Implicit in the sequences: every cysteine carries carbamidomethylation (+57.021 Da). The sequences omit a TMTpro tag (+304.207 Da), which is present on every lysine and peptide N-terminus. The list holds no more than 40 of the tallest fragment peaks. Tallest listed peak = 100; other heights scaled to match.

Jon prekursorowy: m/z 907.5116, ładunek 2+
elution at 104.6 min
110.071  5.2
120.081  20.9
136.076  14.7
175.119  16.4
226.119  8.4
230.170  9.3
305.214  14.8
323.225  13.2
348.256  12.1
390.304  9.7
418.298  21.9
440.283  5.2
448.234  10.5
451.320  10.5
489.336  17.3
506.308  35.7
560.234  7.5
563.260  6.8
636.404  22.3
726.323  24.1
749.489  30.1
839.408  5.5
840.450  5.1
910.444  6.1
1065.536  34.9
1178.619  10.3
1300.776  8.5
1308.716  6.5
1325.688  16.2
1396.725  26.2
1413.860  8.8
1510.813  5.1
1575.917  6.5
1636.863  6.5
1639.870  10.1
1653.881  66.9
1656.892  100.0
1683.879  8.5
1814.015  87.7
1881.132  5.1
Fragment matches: y1 +R = 175.119 | y4 +FIA = 506.308 | y9 = 1065.536 | y10 +L = 1178.619 | y11 +F = 1325.688 | y12 +A = 1396.725 | b1 +L = 418.298 | b2 +A = 489.336 | b3 +F = 636.404 | b4 +L = 749.489 | b9 = 1308.716 | a1 = 390.304 | p = 1814.015 | int PEAFD = 560.234 | imm. F = 120.081 | intact tag = 305.214
Rank 1: LAFLPEAFDFIAR 0.99
Theoretical neutral mass: 1813.0099 Da | Precursor mass error: -0.7 ppm | Explained intensity: 51% | Backbone bonds with an ion: 6 of 12 | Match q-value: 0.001 | Protein match: Deaminated glutathione amidase (Nit1, Q7TQ94) | Location: 82-94 | Taxon: Rattus norvegicus | Observed mass: 1813.009 Da | Cleavage: one end was not made by the enzyme | Stretches of unproven order: P5-D9, F10-A12

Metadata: The analysed material came from Rattus norvegicus. Recorded for this sample: material: hippocampus; time: aged (70 weeks old at start); tmt mix: ethanol gavage and water gavage rats; fraction: 18. Protease for the digest: trypsin. The spectra were recorded on Q Exactive HF.